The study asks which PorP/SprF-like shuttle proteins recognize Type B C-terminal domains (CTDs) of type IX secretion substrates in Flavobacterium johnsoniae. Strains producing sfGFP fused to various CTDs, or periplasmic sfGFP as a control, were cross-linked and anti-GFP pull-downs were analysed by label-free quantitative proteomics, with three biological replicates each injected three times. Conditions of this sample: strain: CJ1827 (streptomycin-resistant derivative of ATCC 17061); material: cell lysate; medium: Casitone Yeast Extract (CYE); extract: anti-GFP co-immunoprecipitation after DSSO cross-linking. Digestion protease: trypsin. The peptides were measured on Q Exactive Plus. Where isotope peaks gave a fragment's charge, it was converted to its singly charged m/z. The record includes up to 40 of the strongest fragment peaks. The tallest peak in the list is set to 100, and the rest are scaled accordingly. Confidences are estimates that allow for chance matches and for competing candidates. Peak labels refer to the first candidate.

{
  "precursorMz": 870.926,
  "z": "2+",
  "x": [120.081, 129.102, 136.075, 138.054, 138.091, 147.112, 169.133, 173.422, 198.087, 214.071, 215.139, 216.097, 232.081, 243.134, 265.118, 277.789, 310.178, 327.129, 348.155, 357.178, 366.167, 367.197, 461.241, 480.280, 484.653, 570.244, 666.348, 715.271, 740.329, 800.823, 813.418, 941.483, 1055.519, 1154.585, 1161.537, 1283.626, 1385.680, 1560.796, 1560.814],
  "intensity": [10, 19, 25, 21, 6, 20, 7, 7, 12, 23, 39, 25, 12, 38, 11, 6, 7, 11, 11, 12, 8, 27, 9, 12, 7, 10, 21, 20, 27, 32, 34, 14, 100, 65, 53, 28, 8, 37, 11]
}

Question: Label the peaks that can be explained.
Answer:
m/z 147.112: y1 +K
m/z 310.178: y2 +Y
m/z 367.197: y3 +G
m/z 480.280: y4 +L
m/z 666.348: y5 +E[Carbamidomethyl]
m/z 813.418: y6 +F
m/z 941.483: y7 +Q
m/z 1055.519: y8 +N
m/z 1154.585: y9 +V
m/z 1283.626: y10 +E
m/z 243.134: b2 +LE
m/z 357.178: b3 +N
m/z 129.102: y1-H2O
m/z 570.244: b5-NH3
m/z 215.139: a2
m/z 198.087: internal-NT-H2O
m/z 216.097: internal-NT
m/z 120.081: imm(F)
m/z 136.075: imm(Y)

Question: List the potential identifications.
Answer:
  LENTEVNQFE[Carbamidomethyl]LGYK [90%]

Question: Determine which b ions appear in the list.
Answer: b2 and b3.

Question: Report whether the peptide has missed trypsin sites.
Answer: Zero.

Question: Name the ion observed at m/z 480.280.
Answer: Assignment for m/z 480.280: y4, i.e. the last 4 residues (LGYK), charge 1+.

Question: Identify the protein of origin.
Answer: TonB-dependent receptor (BKM63_07250, A0A1J7BVF0), residues 671 to 684; it is shared, with other genes numbering 1.